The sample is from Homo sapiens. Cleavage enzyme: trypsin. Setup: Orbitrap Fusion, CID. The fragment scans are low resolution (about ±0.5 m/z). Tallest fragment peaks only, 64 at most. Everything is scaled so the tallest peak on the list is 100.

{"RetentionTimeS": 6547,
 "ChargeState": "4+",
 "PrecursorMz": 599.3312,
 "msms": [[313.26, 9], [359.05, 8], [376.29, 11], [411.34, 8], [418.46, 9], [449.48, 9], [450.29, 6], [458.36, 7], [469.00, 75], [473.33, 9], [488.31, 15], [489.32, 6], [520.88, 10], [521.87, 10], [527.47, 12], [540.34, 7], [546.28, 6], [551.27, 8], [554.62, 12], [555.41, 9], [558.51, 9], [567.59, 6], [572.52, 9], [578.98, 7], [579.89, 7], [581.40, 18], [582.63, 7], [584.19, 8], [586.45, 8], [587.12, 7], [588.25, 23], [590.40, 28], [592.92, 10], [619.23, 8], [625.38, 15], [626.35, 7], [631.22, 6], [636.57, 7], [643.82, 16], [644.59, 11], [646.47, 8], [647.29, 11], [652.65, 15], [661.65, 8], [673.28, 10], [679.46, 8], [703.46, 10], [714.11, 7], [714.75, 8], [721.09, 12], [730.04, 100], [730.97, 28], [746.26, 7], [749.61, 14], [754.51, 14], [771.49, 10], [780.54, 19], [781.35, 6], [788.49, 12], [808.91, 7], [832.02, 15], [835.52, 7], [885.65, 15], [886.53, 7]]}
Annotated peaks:
* 359.05 = y3 +ALR
* 488.31 = y4 +E
* 625.38 = y5 +H
* 835.52 = y7 +PL
* 418.46 = y7++
* 469.00 = y8++ +T
* 458.36 = b2 +[+229.1629]-LD
* 586.45 = b6++
* 730.04 = b9++ +DGD
* 780.54 = b10++ +T
* 885.65 = b12++ +PL
* 489.32 = y4 M+1
* 626.35 = y5 M+1
Best match: [+229.1629]-LDIQDK[+229.1629]DGDTPLHEALR (very high, 99%)
PTMs: a TMT 6/10/11-plex tag on the N-terminus and a TMT 6/10/11-plex tag on K6 | Monoisotopic mass: 2393.2956 Da | Matched intensity: 36% | Protein: E3 ubiquitin-protein ligase MIB1 (MIB1, Q86YT6) | Organism: Homo sapiens | Neutral mass: 2393.296 Da | Order not fixed by the main ion series: L1-D2, I3-K6, D7-D9, P11-L12, A15-R17